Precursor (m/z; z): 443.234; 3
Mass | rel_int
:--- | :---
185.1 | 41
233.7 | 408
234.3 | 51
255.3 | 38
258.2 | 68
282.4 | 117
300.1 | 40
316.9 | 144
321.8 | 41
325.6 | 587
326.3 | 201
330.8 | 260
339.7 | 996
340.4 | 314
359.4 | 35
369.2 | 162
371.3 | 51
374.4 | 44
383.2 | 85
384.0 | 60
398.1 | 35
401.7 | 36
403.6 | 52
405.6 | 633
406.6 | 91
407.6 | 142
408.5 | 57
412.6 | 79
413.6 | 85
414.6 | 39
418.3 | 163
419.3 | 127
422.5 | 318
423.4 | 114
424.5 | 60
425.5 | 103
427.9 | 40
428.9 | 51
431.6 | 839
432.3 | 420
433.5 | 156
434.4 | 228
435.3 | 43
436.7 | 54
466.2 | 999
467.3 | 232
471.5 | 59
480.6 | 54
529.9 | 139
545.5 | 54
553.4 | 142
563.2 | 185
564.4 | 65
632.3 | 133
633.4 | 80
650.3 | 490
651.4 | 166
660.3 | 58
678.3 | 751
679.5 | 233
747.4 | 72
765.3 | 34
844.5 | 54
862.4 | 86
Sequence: RKYDDPSPPPR
Assignment confidence: firm
Could also be: none
Intensity explained: 60% | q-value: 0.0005 | Species: Oryza sativa | Observed mass: 1326.680 Da | Residues whose order the peaks leave open: R1-D4, P9-R11
Ions assigned: 185.1 [y3^2] | 233.7 [y4^2] | 282.4 [b4^2 or b7-H2O^3] | 325.6 [y6^2] | 330.8 [b5-H2O^2] | 339.7 [b5^2] | 369.2 [y3] | 383.2 [y7^2] | 431.6 [b7^2] | 466.2 [y4] | 467.3 [y4 M+1] | 553.4 [y5] | 563.2 [b4] | 564.4 [b4 M+1] | 632.3 [y6-H2O] | 650.3 [y6] | 651.4 [y6 M+1] | 660.3 [b5-H2O] | 678.3 [b5] | 679.5 [b5 M+1] | 765.3 [y7] | 862.4 [b7]

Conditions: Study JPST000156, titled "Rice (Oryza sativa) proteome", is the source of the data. The sample was taken from Oryza sativa. The sample: material: undifferentiated cultured cells; extract: tryptic digest; fraction: IEF fraction 5. Digestion was done with trypsin. Acquisition was done on LTQ Orbitrap. Fragment m/z values are accurate only to about 0.5.